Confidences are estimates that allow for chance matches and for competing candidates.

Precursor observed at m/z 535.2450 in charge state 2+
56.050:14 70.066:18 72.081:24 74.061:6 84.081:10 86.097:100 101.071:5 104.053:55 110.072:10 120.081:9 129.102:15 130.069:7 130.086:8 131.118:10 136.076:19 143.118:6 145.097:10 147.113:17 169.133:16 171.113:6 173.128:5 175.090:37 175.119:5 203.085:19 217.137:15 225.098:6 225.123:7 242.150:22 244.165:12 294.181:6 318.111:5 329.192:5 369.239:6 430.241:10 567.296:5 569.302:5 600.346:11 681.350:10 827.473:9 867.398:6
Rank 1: MADNAC(cam)LFK (99%)
Modified residues: carbamidomethylation on C6
Chemical formula: C45H72N12O14S2
Monoisotopic mass: 1068.4732 Da
Precursor mass error: +2.1 ppm
Intensity explained: 51%
Backbone bonds with an ion: 5 of 8
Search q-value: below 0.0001
Source protein: Glutamine synthetase (CNAG_00710, J9VMC2)
Residues: 230-238
Species: Cryptococcus neoformans
Measured neutral mass: 1068.475 Da
Order not shown by the fragments: M1-A2, N4-A5, C6-L7
Annotated peaks: 86.097 imm(L/I); 104.053 imm(M); 175.090 a2; 203.085 b2; 147.113 y1; 129.102 y1-H2O; 84.081 imm(K-NH3); 120.081 imm(F); 130.086 y1-NH3; 294.181 y2; 867.398 y7; 318.111 b3; 567.296 y4

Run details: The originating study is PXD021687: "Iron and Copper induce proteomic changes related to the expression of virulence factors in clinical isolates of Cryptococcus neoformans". Taxonomy: Cryptococcus neoformans VNI. Cells were broken by bead beating in lysis buffer and the cytoplasmic extract was cleaned on a concentrator gel. Proteins were reduced, alkylated and digested in-gel with trypsin. Label-free nanoLC-MS/MS was run on an EASY-nLC1000 with a Q Exactive HF. Sample conditions: strain: clinical isolate 2807 (VNI); material: cytoplasmic protein extract of yeast cells; medium: minimal medium. Proteins were proteolysed with trypsin. The instrument used was Q Exactive HF.